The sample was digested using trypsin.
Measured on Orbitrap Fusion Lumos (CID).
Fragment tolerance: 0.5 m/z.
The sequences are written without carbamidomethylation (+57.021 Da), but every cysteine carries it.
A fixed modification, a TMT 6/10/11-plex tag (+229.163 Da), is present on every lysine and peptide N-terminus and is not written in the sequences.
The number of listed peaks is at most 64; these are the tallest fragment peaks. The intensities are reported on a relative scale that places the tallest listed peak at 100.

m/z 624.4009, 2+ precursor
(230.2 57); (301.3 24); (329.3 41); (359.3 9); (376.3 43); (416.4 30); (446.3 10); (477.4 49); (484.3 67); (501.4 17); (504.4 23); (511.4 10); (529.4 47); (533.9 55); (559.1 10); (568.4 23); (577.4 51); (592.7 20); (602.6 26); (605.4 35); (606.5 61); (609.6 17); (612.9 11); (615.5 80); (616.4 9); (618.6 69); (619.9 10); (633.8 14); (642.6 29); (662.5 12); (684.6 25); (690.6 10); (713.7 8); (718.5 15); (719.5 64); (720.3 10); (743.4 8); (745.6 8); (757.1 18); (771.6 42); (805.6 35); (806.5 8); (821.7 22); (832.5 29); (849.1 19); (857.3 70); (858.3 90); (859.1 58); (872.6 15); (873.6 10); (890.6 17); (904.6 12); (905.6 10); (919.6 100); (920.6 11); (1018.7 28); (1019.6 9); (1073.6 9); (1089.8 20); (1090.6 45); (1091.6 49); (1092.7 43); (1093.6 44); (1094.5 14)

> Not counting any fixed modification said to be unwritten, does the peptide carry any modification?
No, nothing to report.

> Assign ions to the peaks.
376.3 [y1 +K], 477.4 [y2 +T], 606.5 [y3 +E], 719.5 [y4 +I], 832.5 [y5 +I], 919.6 [y6 +S], 329.3 [b1 +V], 416.4 [b2 +S], 529.4 [b3 +I], 642.6 [b4 +I], 771.6 [b5 +E], 872.6 [b6 +T], 359.3 [y1-NH3], 511.4 [b3-H2O], 301.3 [a1], 501.4 [a3], 743.4 [a5], 615.5 [precursor-H2O 2+], 720.3 [y4 M+1], 873.6 [b6 M+1], 920.6 [y6 M+1]

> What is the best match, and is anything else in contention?
VSIIETK (secure, 99%)

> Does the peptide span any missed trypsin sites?
Zero.

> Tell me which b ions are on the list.
b1, b2, b3, b4, b5 and b6.